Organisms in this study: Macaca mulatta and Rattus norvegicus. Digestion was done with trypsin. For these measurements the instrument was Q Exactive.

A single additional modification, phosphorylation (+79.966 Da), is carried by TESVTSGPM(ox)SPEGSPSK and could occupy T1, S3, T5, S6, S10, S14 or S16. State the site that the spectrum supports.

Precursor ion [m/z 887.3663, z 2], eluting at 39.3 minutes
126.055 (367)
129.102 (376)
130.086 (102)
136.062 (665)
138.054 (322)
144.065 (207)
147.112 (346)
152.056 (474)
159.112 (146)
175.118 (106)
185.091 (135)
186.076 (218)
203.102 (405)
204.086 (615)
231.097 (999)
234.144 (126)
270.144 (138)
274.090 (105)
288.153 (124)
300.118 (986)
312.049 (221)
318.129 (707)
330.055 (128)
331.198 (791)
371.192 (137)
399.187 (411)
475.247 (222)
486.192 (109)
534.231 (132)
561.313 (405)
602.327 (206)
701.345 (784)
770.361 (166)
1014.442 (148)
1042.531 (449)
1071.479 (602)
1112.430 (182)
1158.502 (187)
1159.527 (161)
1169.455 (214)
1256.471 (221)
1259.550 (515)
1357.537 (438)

Putting the modification on S10 matches y10 at 1112.430 and y11 at 1169.455; putting it on S6 does not. There is a fit between y5 at 475.247 and y7 at 701.345 and S10, and none between y5 at 475.247 and y7 at 701.345 and S14. A fit to y10 at 1112.430, y11 at 1169.455 and y12 at 1256.471 is obtained with S10 and not with T5. The modification is on S10: TESVTSGPM(ox)S(ph)PEGSPSK.

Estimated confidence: 0.99
Marked peaks: b2 = 231.097, b3-H2O = 300.118, y3 = 331.198, y7 = 701.345, b3 = 318.129, y11-H3PO4 = 1071.479, y13-H3PO4 = 1259.550, y13 = 1357.537, b4-H2O = 399.187, a2 = 203.102, y1-H2O = 129.102, y1 = 147.112, y5 = 475.247, y12 = 1256.471, y11 = 1169.455, y12-H3PO4 = 1158.502, y10 = 1112.430, y8-H3PO4 = 770.361, y10-H3PO4 = 1014.442, internal-SVT-H2O = 270.144, internal-SP = 185.091, y2 = 234.144, internal-SVT = 288.153, y1-NH3 = 130.086